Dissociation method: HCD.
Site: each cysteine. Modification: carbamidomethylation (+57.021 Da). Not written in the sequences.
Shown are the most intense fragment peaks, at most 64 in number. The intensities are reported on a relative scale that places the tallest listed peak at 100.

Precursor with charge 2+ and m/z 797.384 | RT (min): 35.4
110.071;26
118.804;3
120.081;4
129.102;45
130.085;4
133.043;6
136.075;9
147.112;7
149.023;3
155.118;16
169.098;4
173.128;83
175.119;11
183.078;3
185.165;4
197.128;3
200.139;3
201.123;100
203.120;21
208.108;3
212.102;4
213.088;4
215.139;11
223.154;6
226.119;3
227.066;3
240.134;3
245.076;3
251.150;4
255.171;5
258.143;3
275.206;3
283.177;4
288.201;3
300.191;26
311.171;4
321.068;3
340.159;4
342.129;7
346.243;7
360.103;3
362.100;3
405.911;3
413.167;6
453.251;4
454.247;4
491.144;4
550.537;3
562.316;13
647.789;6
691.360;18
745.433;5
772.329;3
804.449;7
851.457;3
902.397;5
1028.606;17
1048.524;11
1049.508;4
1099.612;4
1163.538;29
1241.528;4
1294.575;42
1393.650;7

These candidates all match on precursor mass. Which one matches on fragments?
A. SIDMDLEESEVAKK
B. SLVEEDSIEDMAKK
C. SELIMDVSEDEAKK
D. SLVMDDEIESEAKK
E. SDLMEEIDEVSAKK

Pick D, SLVMDDEIESEAKK.

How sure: very strong, 99%
Ion assignments: 201.123 (b2) | 173.128 (a2) | 129.102 (y1-H2O) | 1294.575 (y11) | 1163.538 (y10) | 300.191 (b3) | 691.360 (y6) | 562.316 (y5) | 1048.524 (y9) | 804.449 (y7) | 346.243 (y3) | 1393.650 (y12) | 147.112 (y1) | 647.789 (y11++) | 491.144 (internal-MDDE) | 130.085 (y1-NH3) | 275.206 (y2) | 360.103 (internal-DDE) | 245.076 (internal-DE) | 362.100 (internal-MDD) | 200.139 (internal-AK) | 227.066 (internal-DE-H2O)